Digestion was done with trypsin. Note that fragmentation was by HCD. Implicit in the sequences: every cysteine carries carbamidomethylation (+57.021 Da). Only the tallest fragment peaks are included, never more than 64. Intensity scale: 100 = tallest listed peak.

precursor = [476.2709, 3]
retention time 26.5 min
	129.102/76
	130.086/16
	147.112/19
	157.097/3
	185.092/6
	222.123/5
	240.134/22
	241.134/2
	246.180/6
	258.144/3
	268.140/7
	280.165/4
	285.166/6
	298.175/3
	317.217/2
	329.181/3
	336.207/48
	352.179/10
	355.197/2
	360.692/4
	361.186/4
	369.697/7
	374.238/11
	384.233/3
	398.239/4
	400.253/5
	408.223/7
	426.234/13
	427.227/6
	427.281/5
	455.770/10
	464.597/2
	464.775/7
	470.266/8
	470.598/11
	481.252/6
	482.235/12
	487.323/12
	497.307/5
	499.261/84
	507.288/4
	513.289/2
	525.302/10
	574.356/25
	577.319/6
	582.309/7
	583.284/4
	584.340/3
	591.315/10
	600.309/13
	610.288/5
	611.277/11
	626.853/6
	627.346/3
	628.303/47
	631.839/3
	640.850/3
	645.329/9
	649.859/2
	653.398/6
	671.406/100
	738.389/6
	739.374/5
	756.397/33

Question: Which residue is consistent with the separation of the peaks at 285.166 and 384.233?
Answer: The step is 99.067; valine (V) has residue mass 99.068 and matches it.

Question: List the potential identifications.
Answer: QRVDEKPSLGAVK
How sure: confident

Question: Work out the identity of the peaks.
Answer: y1-H2O (129.102), y1-NH3 (130.086), y1 (147.112), internal-PS-CO (157.097), internal-PS (185.092), internal-EK-H2O (240.134), y2 (246.180), internal-EK (258.144), b2-NH3 (268.140), internal-PSL-H2O (280.165), b2 (285.166), internal-PSL (298.175), y3 (317.217), internal-SLGA (329.181), y7^2 (336.207), internal-EKP (355.197), b6-H2O^2 (369.697), y4 (374.238), b3 (384.233), y8^2 (400.253), internal-PSLGA (426.234), b7^2 (427.227), y9-H2O^2 (455.770), y9^2 (464.775), parent-H2O^3 (470.266), parent-NH3^3 (470.598), b4-H2O (481.252), b4-NH3 (482.235), y5 (487.323), b4 (499.261), internal-PSLGAV (525.302), y6 (574.356), b11-H2O^2 (582.309), b11^2 (591.315), a5 (600.309), b5-H2O (610.288), b5-NH3 (611.277), b5 (628.303), b12-H2O^2 (631.839), b12^2 (640.850), y7-H2O (653.398), y7 (671.406), b6-H2O (738.389), b6-NH3 (739.374), b6 (756.397)

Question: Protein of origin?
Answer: Protein PRRC2B (PRRC2B, Q5JSZ5), residues 2188 to 2200.